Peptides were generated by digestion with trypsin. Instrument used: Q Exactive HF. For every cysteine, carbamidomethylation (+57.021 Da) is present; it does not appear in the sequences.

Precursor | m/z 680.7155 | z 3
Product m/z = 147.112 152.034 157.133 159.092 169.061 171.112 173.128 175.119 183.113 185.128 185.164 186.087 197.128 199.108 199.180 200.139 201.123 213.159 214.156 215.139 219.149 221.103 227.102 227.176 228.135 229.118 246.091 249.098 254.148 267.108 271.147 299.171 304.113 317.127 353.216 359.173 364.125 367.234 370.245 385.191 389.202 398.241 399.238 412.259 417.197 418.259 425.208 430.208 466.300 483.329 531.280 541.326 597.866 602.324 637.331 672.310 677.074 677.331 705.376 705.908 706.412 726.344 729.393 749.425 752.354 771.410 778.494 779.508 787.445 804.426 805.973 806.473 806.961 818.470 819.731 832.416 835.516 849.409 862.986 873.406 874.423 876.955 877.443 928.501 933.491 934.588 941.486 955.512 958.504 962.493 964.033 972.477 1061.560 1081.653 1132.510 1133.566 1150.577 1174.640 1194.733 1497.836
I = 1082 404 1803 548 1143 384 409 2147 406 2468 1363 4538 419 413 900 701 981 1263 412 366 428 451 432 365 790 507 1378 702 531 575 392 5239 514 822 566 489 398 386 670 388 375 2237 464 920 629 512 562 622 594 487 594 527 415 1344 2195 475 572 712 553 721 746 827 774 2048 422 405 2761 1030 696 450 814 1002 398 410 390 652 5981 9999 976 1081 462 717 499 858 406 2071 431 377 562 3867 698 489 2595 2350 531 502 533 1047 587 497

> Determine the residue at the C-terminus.
Lysine, written K.

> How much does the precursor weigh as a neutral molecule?
A neutral mass of 2039.125 Da follows from (m/z − 1.00728) × 3.

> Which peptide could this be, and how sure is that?
IAMNLSTDIFVGPPRAPLK
Probability: 0.99

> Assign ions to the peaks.
835.516 y8, 778.494 y7, 185.128 b2, 1081.653 y10, 934.588 y9, 749.425 y14 2+, 157.133 a2, 147.112 y1, 806.473 y15 2+ isotope, 862.986 y16 2+, 928.501 y17 2+, 317.127 AMN internal, 805.973 y15 2+, 706.412 y13 2+ isotope, 705.908 y13 2+, 964.033 y18 2+, 417.197 LSTD internal, 430.208 b4, 1194.733 y11, 254.148 VGP internal, 541.326 y10 2+, 304.113 STD internal, 418.259 y8 2+, 1497.836 y14, 359.173 MNL internal, 941.486 b9-H2O, 597.866 y11 2+, 955.512 y18-NH3 2+